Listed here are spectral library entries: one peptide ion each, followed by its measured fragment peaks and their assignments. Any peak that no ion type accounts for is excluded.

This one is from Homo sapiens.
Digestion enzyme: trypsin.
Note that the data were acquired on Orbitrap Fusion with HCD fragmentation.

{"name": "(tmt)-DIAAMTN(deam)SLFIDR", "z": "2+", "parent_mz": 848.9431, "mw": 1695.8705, "Mz": [120.081,175.119,230.170,273.119,290.146,345.197,386.204,403.230,430.287,458.281,529.318,600.356,731.397,750.415,832.441,839.934,865.442,947.471,966.485,1016.493,1034.502,1097.530,1129.578,1147.584,1168.566,1239.605,1294.658,1352.687,1407.732,1522.760], "ab": [18,91,70,13,10,76,9,8,19,40,39,44,31,100,11,16,9,64,22,17,28,25,11,27,38,61,20,41,9,27], "assignment": ["imm. F","y1","cleaved tag","y2-NH3","y2","b1","y3-NH3","y3","a2","b2","b3","b4","b5","y6","b6","p-H2O++","y7","b7","y8","b8-H2O","b8","y9","b9-H2O","b9","y10","y11","b10","y12","b11","b12"]}
Probability correct: 99%